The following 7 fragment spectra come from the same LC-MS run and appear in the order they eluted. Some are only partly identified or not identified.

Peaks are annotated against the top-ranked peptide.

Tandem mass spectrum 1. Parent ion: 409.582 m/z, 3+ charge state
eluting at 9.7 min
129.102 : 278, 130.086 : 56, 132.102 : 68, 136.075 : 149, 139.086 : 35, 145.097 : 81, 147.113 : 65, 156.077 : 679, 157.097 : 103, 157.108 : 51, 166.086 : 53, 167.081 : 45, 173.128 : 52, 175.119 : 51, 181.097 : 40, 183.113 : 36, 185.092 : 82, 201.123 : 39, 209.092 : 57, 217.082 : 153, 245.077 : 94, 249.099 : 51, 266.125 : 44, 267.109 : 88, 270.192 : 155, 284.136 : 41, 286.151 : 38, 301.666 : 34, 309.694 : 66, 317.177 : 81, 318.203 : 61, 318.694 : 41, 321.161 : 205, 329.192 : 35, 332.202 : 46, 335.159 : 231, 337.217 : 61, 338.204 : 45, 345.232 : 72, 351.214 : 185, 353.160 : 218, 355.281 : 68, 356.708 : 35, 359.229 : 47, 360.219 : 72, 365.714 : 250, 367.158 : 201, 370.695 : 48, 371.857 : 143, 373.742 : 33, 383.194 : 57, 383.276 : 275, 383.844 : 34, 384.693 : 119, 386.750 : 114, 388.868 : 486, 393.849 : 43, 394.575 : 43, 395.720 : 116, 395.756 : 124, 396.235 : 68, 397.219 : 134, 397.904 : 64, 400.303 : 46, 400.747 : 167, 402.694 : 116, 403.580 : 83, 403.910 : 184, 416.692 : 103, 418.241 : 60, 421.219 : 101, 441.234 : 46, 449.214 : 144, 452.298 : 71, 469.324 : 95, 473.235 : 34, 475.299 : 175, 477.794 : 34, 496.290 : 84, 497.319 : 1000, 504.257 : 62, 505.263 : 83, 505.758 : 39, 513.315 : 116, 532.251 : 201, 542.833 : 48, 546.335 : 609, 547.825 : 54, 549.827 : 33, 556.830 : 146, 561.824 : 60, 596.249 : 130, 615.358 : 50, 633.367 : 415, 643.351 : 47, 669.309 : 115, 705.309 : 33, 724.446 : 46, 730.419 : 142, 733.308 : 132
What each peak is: 147.113: y1 +K | 475.299: y4 +TRA | 546.335: y5 +A | 633.367: y6 +S | 730.419: y7 +P | 365.714: y7++ | 270.192: b2 +RL | 383.276: b3 +L | 497.319: b4 +N | 129.102: y1-H2O | 130.086: y1-NH3 | 201.123: y2-NH3 | 615.358: y6-H2O | 356.708: y7-H2O++ | 332.202: b6-H2O++ | 418.241: b8-H2O++ | 496.290: b9-H2O++ | 355.281: a3 | 469.324: a4 | 403.580: parent-H2O+++ | 403.910: parent-NH3+++ | 329.192: internal ATR
Putative peptide: RLLNPSATRAK
Probability correct: 0.98

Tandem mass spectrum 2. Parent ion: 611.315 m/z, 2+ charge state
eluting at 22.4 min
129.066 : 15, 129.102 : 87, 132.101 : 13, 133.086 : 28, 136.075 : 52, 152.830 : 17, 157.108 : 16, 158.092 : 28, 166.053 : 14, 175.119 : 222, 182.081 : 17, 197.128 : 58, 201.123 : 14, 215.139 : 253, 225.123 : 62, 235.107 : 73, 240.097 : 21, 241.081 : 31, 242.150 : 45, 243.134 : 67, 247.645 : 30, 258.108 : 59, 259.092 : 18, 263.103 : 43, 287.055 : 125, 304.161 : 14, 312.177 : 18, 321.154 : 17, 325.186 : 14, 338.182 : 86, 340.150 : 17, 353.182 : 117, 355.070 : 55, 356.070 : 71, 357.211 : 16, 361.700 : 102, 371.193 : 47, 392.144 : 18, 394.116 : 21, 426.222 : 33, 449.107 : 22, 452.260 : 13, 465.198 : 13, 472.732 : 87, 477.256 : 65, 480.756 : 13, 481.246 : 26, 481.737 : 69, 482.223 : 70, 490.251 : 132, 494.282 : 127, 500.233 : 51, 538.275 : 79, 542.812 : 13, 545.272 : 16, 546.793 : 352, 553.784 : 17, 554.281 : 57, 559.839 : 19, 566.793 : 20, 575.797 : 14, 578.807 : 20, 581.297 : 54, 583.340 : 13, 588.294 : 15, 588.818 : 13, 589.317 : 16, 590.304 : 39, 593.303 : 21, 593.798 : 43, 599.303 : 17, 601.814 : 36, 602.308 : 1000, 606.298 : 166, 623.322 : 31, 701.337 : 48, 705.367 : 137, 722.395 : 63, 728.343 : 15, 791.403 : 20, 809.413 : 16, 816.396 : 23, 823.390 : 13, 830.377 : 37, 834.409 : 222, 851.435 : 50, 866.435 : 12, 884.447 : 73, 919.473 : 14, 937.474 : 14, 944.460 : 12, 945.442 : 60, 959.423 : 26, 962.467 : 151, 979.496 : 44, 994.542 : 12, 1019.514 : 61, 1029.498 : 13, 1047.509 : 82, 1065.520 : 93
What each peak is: 175.119: y1 +R | 338.182: y2 +Y | 494.282: y3 +R | 623.322: y4 +E | 979.496: y7 +ELN | 490.251: y7++ | 243.134: b2 +LE | 599.303: b5 +ELN | 728.343: b6 +E | 884.447: b7 +R | 1047.509: b8 +Y | 157.108: y1-H2O | 158.092: y1-NH3 | 321.154: y2-NH3 | 477.256: y3-NH3 | 606.298: y4-NH3 | 962.467: y7-NH3 | 481.246: y7-H2O++ | 481.737: y7-NH3++ | 225.123: b2-H2O | 581.297: b5-H2O | 866.435: b7-H2O | 1029.498: b8-H2O | 215.139: a2 | 1019.514: a8 | 602.308: parent-H2O++ | 241.081: internal EE-H2O | 259.092: internal EE | 136.075: Y immonium
Putative peptide: LEELNERYR
Probability correct: 0.80
Could also be: ELELNERYR, 0.05
The peaks leave doubt about the order of one residue pair.

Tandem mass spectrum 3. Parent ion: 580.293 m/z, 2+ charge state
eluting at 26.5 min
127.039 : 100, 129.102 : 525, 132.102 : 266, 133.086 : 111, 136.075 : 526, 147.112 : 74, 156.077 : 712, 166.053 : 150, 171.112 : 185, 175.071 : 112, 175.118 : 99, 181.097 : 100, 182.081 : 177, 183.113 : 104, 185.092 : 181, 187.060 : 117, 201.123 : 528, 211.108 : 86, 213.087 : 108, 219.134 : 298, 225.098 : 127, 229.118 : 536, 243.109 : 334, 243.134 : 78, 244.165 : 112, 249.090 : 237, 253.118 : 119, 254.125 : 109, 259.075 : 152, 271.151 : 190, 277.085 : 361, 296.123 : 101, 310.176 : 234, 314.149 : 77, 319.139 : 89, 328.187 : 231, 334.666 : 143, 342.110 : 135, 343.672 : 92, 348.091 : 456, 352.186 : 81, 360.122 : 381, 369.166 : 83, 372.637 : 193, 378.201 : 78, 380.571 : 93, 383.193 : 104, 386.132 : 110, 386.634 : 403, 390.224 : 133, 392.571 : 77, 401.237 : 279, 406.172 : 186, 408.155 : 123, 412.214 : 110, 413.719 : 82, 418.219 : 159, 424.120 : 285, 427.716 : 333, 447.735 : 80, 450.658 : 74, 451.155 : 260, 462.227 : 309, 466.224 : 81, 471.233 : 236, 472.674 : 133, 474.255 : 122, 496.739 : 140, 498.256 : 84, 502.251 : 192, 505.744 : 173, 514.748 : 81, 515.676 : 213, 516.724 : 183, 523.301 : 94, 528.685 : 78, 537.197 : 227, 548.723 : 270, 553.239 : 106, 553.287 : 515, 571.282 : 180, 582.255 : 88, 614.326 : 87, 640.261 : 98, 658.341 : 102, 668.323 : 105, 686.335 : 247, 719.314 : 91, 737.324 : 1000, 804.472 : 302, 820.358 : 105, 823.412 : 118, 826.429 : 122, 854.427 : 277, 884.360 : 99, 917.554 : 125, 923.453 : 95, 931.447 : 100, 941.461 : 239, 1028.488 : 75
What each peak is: 132.102: y1 +L | 219.134: y2 +S | 474.255: y5 +PAS | 658.341: y7 +PS | 502.251: b4 | 686.335: b6 +PS | 343.672: b6++ | 854.427: b8 +PA | 427.716: b8++ | 941.461: b9 +S | 471.233: b9++ | 1028.488: b10 +S | 514.748: b10++ | 201.123: y2-H2O | 668.323: b6-H2O | 334.666: b6-H2O++ | 383.193: b7-H2O++ | 923.453: b9-H2O | 462.227: b9-H2O++ | 505.744: b10-H2O++ | 181.097: a2 | 826.429: a8
Putative peptide: [-17.0265]-QPHRPSPASSL
Probability correct: 0.55

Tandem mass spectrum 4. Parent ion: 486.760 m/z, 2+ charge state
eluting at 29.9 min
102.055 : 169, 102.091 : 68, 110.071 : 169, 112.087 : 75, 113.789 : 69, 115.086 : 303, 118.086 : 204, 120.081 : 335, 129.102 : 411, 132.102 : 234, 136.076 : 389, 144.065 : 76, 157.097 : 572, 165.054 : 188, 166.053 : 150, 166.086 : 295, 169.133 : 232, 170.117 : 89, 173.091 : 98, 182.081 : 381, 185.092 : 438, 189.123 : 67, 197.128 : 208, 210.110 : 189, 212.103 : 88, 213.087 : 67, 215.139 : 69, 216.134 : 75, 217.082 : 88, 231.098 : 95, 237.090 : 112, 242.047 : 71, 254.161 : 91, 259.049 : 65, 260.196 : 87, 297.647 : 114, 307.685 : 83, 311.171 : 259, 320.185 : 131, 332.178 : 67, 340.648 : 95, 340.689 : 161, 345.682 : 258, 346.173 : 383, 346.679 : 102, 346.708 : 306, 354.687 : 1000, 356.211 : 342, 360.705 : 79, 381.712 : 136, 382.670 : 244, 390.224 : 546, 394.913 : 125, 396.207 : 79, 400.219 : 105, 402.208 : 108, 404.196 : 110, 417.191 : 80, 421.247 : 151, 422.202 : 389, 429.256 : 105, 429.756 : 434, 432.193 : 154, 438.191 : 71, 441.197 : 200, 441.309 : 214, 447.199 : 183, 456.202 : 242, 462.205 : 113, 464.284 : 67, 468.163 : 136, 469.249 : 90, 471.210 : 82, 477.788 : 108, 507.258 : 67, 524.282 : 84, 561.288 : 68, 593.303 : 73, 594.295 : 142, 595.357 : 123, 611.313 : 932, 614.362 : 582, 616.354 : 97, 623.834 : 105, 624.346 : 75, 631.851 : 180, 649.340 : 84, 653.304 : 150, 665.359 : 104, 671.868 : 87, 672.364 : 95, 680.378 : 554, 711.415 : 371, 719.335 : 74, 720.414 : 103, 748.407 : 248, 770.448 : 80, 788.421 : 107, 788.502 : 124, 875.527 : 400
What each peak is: 166.086: y1 +F | 185.092: b2 +SP | 400.219: b4 +SK | 611.313: b6 +PN | 354.687: b7++ +P | 593.303: b6-H2O | 297.647: b6-NH3++ | 345.682: b7-H2O++ | 346.173: b7-NH3++ | 157.097: a2 | 311.171: internal NPV | 524.282: internal PSKPN | 120.081: F immonium
Putative peptide: SPSKPNPVF
Probability correct: 0.75

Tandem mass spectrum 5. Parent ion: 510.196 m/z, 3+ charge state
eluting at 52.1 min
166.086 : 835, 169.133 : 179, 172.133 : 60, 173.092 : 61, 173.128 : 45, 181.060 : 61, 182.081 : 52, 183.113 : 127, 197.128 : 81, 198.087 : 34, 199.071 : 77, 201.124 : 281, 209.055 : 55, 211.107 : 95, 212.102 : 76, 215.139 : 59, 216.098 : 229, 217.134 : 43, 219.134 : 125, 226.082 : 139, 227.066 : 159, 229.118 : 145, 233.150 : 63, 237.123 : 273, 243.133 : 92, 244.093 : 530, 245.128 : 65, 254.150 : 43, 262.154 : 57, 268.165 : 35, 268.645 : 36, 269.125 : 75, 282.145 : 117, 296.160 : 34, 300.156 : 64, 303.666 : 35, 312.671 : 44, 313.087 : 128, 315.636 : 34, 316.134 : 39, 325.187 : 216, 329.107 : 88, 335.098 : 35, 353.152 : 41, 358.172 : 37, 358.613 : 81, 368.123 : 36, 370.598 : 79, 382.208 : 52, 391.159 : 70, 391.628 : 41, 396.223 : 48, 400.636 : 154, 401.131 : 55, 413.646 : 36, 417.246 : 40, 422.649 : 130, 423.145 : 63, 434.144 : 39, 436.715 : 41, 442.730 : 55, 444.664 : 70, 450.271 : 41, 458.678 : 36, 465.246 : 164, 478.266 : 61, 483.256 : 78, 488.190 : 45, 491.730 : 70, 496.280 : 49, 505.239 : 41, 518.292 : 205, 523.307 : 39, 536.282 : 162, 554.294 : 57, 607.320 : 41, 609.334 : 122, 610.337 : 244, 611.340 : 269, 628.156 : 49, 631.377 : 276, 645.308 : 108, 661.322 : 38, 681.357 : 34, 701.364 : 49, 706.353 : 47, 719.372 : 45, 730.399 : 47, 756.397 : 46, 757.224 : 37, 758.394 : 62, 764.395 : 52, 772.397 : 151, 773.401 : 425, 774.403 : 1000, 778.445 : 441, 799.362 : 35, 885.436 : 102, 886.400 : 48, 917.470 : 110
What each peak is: -
Putative peptide: unknown

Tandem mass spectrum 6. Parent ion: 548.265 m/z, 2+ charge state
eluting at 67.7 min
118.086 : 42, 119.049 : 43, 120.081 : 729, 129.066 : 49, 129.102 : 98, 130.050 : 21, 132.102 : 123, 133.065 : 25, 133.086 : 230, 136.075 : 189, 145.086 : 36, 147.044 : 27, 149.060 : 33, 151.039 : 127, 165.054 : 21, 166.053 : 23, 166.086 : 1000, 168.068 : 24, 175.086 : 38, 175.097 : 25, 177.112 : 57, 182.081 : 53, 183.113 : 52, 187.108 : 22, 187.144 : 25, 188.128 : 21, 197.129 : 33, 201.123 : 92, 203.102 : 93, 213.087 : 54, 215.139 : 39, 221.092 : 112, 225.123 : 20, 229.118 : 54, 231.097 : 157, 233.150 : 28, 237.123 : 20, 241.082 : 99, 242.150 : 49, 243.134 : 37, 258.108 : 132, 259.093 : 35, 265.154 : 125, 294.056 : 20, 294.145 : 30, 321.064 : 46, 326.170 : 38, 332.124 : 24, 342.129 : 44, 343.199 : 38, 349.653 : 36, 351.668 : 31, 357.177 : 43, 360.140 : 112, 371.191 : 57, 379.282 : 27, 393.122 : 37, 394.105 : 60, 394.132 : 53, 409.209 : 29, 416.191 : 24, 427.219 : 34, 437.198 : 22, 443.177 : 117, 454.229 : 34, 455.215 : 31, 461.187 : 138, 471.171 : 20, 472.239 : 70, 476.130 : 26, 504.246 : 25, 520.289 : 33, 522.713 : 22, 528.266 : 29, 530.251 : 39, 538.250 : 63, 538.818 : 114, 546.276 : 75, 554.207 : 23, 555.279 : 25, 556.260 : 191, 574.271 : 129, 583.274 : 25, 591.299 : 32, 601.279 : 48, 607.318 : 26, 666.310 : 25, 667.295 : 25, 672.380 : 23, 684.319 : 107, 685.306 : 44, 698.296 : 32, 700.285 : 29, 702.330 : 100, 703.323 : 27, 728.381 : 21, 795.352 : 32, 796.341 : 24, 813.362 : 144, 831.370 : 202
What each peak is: 166.086: y1 +F | 265.154: y2 +V | 231.097: b2 +TE | 360.140: b3 +E | 461.187: b4 +T | 574.271: b5 +L | 702.330: b6 +Q | 831.370: b7 +E | 504.246: y4-H2O | 213.087: b2-H2O | 342.129: b3-H2O | 443.177: b4-H2O | 556.260: b5-H2O | 684.319: b6-H2O | 685.306: b6-NH3 | 813.362: b7-H2O | 203.102: a2 | 546.276: a5 | 187.144: internal TL-CO | 197.129: internal TL-H2O | 201.123: internal EV-CO | 215.139: internal TL | 229.118: internal EV | 241.082: internal EE-H2O | 242.150: internal LQ | 258.108: internal QE | 259.093: internal EE | 343.199: internal TLQ | 357.177: internal QEV | 371.191: internal LQE | 472.239: internal ETLQ | 120.081: F immonium
Putative peptide: TEETLQEVF
Probability correct: 0.98

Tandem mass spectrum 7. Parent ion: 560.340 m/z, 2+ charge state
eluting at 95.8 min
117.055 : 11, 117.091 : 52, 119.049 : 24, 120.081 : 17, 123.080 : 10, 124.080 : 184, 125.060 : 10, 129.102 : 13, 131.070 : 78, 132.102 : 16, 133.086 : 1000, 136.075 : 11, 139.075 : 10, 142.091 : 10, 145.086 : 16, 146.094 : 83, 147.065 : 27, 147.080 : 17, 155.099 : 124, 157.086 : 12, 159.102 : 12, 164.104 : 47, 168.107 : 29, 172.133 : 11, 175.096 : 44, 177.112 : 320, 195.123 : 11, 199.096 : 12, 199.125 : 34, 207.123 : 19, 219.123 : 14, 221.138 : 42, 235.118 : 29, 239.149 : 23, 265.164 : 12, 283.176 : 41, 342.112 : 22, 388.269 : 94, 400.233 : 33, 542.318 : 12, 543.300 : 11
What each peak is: -
Putative peptide: no peptide assigned

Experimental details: Source species: Homo sapiens. W6/32 immunoprecipitation of MHC class I from CHAPS lysates, TFA elution, split onto C18 Sep-Pak with 5/20/35/50% ACN or sequential elution, C18 desalting; nanoLC (EASY-nLC 1200, C18-AQ, 44 min) on Orbitrap Exploris 480 / Q Exactive, DDA. Experimental condition: strain: LP-1; material: cell line MHC class I immunopeptides; extract: 20% acetonitrile C18 elution. Undigested sample; no protease applied. The data were collected using HCD fragmentation.